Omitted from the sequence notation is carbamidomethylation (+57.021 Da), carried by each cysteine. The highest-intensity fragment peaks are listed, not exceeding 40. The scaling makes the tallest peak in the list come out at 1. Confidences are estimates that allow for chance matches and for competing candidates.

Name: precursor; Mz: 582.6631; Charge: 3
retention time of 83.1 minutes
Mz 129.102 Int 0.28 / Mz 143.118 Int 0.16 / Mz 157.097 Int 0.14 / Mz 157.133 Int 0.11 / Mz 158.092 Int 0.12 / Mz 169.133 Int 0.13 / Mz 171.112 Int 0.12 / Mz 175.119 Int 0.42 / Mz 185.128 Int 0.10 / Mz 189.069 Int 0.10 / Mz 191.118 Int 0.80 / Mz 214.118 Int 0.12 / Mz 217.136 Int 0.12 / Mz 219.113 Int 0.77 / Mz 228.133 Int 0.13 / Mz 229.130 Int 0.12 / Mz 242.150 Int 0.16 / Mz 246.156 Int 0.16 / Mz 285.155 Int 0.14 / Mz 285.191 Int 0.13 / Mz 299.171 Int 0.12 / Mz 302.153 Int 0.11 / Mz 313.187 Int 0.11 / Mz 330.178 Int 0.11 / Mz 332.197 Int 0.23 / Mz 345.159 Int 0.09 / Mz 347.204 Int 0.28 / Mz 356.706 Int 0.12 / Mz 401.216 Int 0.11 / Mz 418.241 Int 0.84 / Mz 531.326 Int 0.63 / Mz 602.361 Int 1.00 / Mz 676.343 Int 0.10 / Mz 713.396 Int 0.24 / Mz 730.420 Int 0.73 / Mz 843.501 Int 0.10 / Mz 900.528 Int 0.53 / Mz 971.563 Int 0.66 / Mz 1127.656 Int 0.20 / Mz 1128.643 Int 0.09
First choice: AFIMGVGVAGLQAIATAR
Match probability: 99%
Close rivals: none found
Modifications: none
Formula: C78H132N22O21S
Monoisotopic mass: 1744.9658 Da
Explained intensity: 96%
Bonds covered: 14 of 17
Residues whose order the peaks leave open: A1-F2, M4-V6
Annotated peaks: 129.10 int(GV-CO); 143.12 int(VA-CO); 157.10 int(GV); 157.13 int(AI-CO); 158.09 y1-NH3; 171.11 int(VA); 175.12 y1; 185.13 int(AI); 189.07 int(MG); 191.12 a2; 214.12 int(GVG); 219.11 b2; 228.13 int(GVA); 229.13 y2-NH3; 242.15 int(LQ); 246.16 y2; 285.16 int(GVAG); 299.17 int(GLQ); 302.15 int(IMG); 313.19 int(LQA); 330.18 y3-NH3; 332.20 b3; 345.16 int(MGVG); 347.20 y3; 356.71 y7-H2O²⁺; 401.22 y4-NH3; 418.24 y4; 531.33 y5; 602.36 y6; 676.34 b7; 713.40 y7-NH3; 730.42 y7; 843.50 y8; 900.53 y9; 971.56 y10; 1127.66 y12

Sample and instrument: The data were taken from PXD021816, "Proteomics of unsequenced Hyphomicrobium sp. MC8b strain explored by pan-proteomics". Source species: Hyphomicrobium sp. MC8b. Conditions of this sample: strain: MC8b; material: cells; medium: mineral minimal medium; time: exponential phase; genome: PRJEB40967. The protein sample was treated with trypsin for digestion. Acquisition instrument: Q Exactive HF.